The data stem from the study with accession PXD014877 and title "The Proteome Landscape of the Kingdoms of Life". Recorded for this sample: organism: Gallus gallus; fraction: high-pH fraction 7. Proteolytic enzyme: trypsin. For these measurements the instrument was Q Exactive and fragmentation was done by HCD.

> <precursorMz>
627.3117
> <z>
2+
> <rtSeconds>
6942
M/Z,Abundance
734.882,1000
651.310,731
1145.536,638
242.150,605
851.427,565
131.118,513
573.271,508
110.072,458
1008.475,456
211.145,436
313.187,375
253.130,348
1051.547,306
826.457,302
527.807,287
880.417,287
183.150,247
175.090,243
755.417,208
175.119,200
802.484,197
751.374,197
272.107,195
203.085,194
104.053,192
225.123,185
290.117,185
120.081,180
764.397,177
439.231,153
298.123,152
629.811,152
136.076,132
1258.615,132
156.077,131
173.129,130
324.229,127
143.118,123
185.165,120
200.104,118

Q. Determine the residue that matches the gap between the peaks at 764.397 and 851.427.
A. The spacing of 87.030 matches serine (S), whose residue mass is 87.032.

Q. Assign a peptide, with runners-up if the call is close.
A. MASLSLPDYTR
Estimated probability: 99%
Other contenders: n/a

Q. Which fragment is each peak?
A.
Imm-M: 104.053
Imm-Y: 136.076
a2: 175.090
y1: 175.119
b2: 203.085
b3-H2O: 272.107
b3: 290.117
y3: 439.231
y5: 651.310
y6: 764.397
y7: 851.427
y9: 1051.547
Probable second peptide in the scan: LQAVPLIHQEGNELYR (3+, m/z 627.34): b2 242.150, b3 313.187, y6 751.374, y7 880.417, y8 1008.475, y9 1145.536, y10 1258.615